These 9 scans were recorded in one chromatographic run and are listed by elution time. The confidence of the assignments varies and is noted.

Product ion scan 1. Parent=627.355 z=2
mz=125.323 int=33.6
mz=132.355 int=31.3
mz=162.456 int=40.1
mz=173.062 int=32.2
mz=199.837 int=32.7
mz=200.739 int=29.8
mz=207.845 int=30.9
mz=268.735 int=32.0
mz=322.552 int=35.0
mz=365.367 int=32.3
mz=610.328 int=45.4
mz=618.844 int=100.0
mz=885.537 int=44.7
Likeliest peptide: RPDQLKNNLR
Confidence: weak
Marked peaks: 885.537 -> y7+ | 610.328 -> b5+ | 618.844 -> p-NH3++

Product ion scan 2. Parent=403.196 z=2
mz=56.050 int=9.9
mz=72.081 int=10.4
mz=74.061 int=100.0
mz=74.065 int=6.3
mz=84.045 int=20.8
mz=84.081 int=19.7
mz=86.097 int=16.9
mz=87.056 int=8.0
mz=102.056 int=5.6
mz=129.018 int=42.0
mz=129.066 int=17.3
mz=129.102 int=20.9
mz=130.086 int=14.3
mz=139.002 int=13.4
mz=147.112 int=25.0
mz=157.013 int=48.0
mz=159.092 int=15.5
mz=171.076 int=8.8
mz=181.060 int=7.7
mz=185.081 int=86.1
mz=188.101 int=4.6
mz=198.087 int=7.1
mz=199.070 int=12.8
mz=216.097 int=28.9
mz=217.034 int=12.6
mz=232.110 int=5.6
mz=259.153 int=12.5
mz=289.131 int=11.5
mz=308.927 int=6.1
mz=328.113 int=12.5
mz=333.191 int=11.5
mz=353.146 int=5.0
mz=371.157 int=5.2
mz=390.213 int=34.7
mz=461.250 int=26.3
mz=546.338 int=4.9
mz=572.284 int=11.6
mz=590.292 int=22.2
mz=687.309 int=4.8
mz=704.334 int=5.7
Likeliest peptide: TNEAGWK
Confidence: very strong
Modifications: none | Monoisotopic mass: 804.3766 Da | Share of listed intensity explained: 58% | From protein: Carboxylesterase (BATR1942_06670, A0ABN3ZDQ0) | Organism: Bacillus atrophaeus
Marked peaks: 147.112 -> y1+ | 333.191 -> y2+ | 390.213 -> y3+ | 461.250 -> y4+ | 590.292 -> y5+ | 704.334 -> y6+ | 216.097 -> b2+ | 129.102 -> y1-H2O+ | 130.086 -> y1-NH3+ | 572.284 -> y5-H2O+ | 687.309 -> y6-NH3+ | 198.087 -> b2-H2O+ | 199.070 -> b2-NH3+ | 328.113 -> b3-NH3+ | 74.061 -> a1+ | 188.101 -> a2+ | 129.066 -> internal AG | 84.045 -> immonium E-H2O | 84.081 -> immonium K-NH3 | 87.056 -> immonium N | 102.056 -> immonium E | 159.092 -> immonium W

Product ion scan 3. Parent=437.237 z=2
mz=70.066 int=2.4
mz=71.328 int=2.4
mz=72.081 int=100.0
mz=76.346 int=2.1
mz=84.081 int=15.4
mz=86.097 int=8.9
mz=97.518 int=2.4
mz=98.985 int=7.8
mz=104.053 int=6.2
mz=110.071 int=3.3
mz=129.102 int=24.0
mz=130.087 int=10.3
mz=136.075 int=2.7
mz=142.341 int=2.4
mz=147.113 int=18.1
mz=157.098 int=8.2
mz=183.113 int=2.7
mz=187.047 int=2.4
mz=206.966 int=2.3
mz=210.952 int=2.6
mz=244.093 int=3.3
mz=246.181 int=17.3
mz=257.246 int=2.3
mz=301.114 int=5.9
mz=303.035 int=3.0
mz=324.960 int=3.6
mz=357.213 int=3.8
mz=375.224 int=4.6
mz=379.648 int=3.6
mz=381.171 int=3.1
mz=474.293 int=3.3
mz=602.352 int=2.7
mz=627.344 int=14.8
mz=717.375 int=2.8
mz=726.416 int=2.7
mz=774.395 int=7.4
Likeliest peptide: VGDQVEVK
Confidence: very strong
Modifications: none | Monoisotopic mass: 872.4603 Da | Share of listed intensity explained: 73% | From protein: S1 motif domain-containing protein (BATR1942_18925, A0ABM5M3U1) | Organism: Bacillus atrophaeus
Marked peaks: 147.113 -> y1+ | 246.181 -> y2+ | 375.224 -> y3+ | 474.293 -> y4+ | 602.352 -> y5+ | 717.375 -> y6+ | 774.395 -> y7+ | 157.098 -> b2+ | 130.087 -> y1-NH3+ | 357.213 -> y3-H2O+ | 129.102 -> a2+ | 244.093 -> internal DQ | 301.114 -> internal GDQ | 72.081 -> immonium V | 84.081 -> immonium K-NH3

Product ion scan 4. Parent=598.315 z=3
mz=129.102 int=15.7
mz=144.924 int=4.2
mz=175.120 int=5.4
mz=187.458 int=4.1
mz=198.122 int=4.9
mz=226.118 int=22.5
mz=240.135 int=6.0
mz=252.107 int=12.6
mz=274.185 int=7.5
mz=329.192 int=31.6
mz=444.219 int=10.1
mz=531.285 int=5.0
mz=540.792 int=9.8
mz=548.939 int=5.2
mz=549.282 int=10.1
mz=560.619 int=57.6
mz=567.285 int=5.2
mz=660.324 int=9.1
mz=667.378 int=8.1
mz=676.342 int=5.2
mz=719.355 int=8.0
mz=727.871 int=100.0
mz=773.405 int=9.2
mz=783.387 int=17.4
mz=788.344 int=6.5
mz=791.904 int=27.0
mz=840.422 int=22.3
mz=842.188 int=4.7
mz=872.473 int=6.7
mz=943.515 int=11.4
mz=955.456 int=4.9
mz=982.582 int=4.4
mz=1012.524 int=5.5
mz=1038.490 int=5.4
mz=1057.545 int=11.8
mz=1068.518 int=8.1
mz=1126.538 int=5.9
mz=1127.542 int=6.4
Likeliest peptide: IPQPIRGDKGATDDGPR
Confidence: strong
Modifications: none | Monoisotopic mass: 1791.9228 Da | Share of listed intensity explained: 62% | From protein: OxdC1 (BATR1942_09125, A0ABM5LXZ9) | Organism: Bacillus atrophaeus
Marked peaks: 175.120 -> y1+ | 329.192 -> y3+ | 444.219 -> y4+ | 788.344 -> y8+ | 727.871 -> y14++ | 791.904 -> y15++ | 840.422 -> y16++ | 560.619 -> y16+++ | 719.355 -> y14-NH3++ | 783.387 -> y15-NH3++ | 198.122 -> internal PQ-CO | 226.118 -> internal PQ

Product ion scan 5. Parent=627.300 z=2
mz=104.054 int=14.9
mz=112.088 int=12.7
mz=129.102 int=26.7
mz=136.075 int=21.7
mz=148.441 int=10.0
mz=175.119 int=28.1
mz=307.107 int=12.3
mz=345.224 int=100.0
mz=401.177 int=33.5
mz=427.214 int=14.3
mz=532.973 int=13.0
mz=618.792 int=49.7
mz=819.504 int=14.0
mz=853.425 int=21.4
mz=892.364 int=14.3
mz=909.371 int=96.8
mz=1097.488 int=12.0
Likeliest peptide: REDYVMDIGR
Confidence: strong
Modifications: none | Monoisotopic mass: 1252.5870 Da | Share of listed intensity explained: 82% | From protein: Negative regulator of gluconeogenesis (BATR1942_10930, A0ABM5LYV5) | Organism: Bacillus atrophaeus
Marked peaks: 175.119 -> y1+ | 345.224 -> y3+ | 853.425 -> y7+ | 427.214 -> y7++ | 1097.488 -> y9+ | 401.177 -> b3+ | 909.371 -> b7+ | 618.792 -> p-NH3++ | 104.054 -> immonium M | 112.088 -> immonium R-NH3 | 136.075 -> immonium Y

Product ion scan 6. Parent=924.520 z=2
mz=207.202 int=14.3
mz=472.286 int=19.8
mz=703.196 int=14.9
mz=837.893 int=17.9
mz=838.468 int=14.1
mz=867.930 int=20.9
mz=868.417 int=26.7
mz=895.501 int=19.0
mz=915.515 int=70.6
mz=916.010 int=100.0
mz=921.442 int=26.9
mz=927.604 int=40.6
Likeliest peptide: RPYLFEDTIIKPISR
Confidence: weak
Marked peaks: 472.286 -> y4+ | 927.604 -> y8+ | 921.442 -> b7+ | 915.515 -> p-H2O++ | 916.010 -> p-NH3++

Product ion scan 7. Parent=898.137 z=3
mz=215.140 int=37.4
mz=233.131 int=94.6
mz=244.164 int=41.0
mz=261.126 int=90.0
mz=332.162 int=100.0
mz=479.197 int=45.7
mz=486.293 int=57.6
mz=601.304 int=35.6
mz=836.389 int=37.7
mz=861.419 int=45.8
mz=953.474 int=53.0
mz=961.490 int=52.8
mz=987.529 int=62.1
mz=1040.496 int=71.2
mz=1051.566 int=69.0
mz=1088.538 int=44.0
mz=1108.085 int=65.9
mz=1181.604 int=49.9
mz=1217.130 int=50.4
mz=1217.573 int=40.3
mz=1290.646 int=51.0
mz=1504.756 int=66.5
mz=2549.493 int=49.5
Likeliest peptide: M(ox)LAM(ox)LQNAGLITLDSKVEAVDATQK
Confidence: strong
Modifications: oxidation on M1 and oxidation on M4 | Monoisotopic mass: 2691.3823 Da | Share of listed intensity explained: 33% | From protein: Lipoprotein (BATR1942_14285, A0ABN3ZES5) | Organism: Bacillus atrophaeus
Marked peaks: 861.419 -> y8+ | 1290.646 -> y12+ | 261.126 -> b2+ | 332.162 -> b3+ | 479.197 -> b4+ | 233.131 -> a2+

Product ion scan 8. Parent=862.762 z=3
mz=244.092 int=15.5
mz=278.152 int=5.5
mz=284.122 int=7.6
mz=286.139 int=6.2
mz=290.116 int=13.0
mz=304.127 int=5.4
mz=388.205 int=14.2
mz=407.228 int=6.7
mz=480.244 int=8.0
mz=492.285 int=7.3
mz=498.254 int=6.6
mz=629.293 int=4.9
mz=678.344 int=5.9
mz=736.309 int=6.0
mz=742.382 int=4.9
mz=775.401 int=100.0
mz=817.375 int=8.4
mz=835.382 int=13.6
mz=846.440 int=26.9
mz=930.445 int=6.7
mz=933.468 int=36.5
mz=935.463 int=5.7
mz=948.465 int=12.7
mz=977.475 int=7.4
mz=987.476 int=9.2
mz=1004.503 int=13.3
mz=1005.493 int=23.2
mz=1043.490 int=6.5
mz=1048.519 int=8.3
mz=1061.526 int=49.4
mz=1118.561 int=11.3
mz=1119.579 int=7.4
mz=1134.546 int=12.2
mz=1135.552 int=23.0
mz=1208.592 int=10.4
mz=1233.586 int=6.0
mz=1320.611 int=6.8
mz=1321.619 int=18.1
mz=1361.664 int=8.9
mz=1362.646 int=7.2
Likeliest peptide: YTGLEGDVLGIDQFGASAPGETIM(ox)K via the M+1 peak
Confidence: moderate
Marked peaks: 407.228 -> y3+ | 736.309 -> b7+ | 835.382 -> b8+ | 948.465 -> b9+ | 1005.493 -> b10+ | 1118.561 -> b11+ | 1233.586 -> b12+ | 1361.664 -> b13+ | 304.127 -> b3-H2O+ | 817.375 -> b8-H2O+ | 930.445 -> b9-H2O+ | 987.476 -> b10-H2O+ | 284.122 -> internal PGE | 286.139 -> internal GID | 498.254 -> internal PGETI

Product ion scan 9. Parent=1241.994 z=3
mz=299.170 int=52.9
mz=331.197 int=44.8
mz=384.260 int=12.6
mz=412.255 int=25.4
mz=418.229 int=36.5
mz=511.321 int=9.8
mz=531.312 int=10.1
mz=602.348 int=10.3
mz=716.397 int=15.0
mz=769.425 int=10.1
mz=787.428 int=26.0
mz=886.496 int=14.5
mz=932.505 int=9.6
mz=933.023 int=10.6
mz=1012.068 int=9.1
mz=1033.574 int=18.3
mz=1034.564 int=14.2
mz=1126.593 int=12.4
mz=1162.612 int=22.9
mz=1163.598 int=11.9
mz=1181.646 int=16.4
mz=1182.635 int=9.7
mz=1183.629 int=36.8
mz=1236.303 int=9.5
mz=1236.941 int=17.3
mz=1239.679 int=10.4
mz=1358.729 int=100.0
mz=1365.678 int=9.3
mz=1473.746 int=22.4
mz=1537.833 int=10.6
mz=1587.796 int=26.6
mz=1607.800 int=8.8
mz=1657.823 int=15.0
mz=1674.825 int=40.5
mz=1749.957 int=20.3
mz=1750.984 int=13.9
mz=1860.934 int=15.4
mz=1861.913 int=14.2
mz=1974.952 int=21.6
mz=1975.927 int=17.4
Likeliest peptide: VQAIVNELKGEKIDIVNWSNDPVEFVANALSPSK
Confidence: very strong
Modifications: none | Monoisotopic mass: 3722.9519 Da | Share of listed intensity explained: 72% | From protein: Transcription termination/antitermination protein NusA (nusA, A0ABM5LWM3) | Organism: Bacillus atrophaeus
Marked peaks: 331.197 -> y3+ | 418.229 -> y4+ | 531.312 -> y5+ | 602.348 -> y6+ | 716.397 -> y7+ | 787.428 -> y8+ | 886.496 -> y9+ | 1033.574 -> y10+ | 1162.612 -> y11+ | 1358.729 -> y13+ | 1473.746 -> y14+ | 1587.796 -> y15+ | 1674.825 -> y16+ | 1974.952 -> y18+ | 299.170 -> b3+ | 412.255 -> b4+ | 511.321 -> b5+ | 1181.646 -> b11+ | 769.425 -> b14++ | 1183.629 -> b21++ | 384.260 -> a4+ | 1236.303 -> p-NH3+++

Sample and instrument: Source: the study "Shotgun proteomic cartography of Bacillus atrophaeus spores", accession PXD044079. The sample analysed here came from Bacillus atrophaeus ATCC 9372. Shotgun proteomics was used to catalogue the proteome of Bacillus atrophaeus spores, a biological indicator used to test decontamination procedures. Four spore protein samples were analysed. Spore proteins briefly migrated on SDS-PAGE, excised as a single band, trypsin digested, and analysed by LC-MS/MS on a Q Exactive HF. The digest was prepared with trypsin. Which instrument? Q Exactive HF.